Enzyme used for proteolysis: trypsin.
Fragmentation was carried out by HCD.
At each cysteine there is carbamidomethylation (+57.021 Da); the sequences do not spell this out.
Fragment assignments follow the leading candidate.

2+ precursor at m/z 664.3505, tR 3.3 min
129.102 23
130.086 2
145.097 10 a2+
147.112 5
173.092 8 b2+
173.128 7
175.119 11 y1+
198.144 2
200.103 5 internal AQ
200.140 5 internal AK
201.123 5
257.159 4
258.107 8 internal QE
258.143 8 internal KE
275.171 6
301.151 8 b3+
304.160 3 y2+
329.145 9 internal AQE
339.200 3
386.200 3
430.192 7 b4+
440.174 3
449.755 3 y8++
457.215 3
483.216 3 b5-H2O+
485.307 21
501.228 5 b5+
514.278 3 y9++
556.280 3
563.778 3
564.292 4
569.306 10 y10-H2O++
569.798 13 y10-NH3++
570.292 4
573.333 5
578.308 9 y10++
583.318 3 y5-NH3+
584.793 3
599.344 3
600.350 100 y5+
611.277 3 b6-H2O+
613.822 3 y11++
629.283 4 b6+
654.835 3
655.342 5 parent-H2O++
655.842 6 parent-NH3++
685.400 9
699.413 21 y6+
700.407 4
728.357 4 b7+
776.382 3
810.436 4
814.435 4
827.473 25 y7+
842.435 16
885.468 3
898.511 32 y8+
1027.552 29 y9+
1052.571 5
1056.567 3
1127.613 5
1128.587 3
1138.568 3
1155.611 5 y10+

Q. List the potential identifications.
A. TAQEAQVPAKER
Confidence: 0.99
Alternatives: none in contention